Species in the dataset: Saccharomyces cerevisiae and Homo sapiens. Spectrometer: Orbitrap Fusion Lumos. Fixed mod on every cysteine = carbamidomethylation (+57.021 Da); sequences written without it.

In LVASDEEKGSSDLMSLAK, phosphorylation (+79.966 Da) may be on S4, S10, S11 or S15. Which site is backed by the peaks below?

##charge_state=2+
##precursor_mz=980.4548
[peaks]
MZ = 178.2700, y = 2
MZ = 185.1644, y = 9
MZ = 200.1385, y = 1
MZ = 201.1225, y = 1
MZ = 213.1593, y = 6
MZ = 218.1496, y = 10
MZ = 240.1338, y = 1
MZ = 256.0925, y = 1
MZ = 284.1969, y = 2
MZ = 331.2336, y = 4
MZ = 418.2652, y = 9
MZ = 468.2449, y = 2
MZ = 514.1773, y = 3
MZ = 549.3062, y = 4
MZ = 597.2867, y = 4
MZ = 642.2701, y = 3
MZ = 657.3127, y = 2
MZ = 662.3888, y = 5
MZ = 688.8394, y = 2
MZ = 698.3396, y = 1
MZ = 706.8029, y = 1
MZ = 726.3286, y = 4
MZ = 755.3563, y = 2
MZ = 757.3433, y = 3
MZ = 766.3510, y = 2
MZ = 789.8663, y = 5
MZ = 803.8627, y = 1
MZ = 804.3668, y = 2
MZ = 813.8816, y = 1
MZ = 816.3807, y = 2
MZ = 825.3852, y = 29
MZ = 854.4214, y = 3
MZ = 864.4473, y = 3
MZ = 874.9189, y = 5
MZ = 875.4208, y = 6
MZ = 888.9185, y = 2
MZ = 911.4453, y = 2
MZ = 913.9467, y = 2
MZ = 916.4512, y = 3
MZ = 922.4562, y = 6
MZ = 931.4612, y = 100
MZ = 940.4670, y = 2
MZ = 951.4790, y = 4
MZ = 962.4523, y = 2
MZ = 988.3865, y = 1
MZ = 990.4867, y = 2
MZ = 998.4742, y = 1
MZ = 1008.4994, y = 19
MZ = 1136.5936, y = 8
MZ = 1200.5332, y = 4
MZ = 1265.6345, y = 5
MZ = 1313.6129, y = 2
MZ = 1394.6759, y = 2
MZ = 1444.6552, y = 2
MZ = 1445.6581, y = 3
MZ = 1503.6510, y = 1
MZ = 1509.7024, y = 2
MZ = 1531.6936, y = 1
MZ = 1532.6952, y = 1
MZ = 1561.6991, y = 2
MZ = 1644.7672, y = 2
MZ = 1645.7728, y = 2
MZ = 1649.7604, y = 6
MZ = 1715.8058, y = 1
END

y10 at 1008.4994, y11 at 1136.5936 and y12 at 1265.6345 will fit S4 but will not fit S10. There is a fit between y10 at 1008.4994, y11 at 1136.5936 and y12 at 1265.6345 and S4, and none between y10 at 1008.4994, y11 at 1136.5936 and y12 at 1265.6345 and S11. With the modification on S4 there is a fit to y4 at 418.2652, y10 at 1008.4994 and y11 at 1136.5936; with it on S15 there is not. It is on S4, making the peptide LVAS(ph)DEEKGSSDLMSLAK.

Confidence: 99%
Peak assignments: y2 at 218.1496, y3 at 331.2336, y4 at 418.2652, y5 at 549.3062, y6 at 662.3888, y8 at 864.4473, y9 at 951.4790, y10 at 1008.4994, y11 at 1136.5936, y12 at 1265.6345, y13 at 1394.6759, y14 at 1509.7024, y14^2 at 755.3563, b2 at 213.1593, b3 at 284.1969, y2-H2O at 200.1385, y2-NH3 at 201.1225, y10-H2O at 990.4867, y13-H2O^2 at 688.8394, y15-H3PO4^2 at 789.8663, y16-H3PO4 at 1649.7604, y16-H3PO4^2 at 825.3852, y17-H3PO4^2 at 874.9189, b5-H3PO4 at 468.2449, b6-H3PO4 at 597.2867, b7-H3PO4 at 726.3286, b8-H3PO4 at 854.4214, b9-H3PO4 at 911.4453, b10-H3PO4 at 998.4742, b12-H3PO4 at 1200.5332, b13-H3PO4 at 1313.6129, b13-H3PO4^2 at 657.3127, b14-H3PO4 at 1444.6552, b15-H3PO4 at 1531.6936, b15-H3PO4^2 at 766.3510, b16-H3PO4 at 1644.7672, b17-H3PO4 at 1715.8058, a2 at 185.1644, p-H3PO4^2 at 931.4612, y17-H3PO4^2 M+1 at 875.4208, b14-H3PO4 M+1 at 1445.6581, b15-H3PO4 M+1 at 1532.6952, b16-H3PO4 M+1 at 1645.7728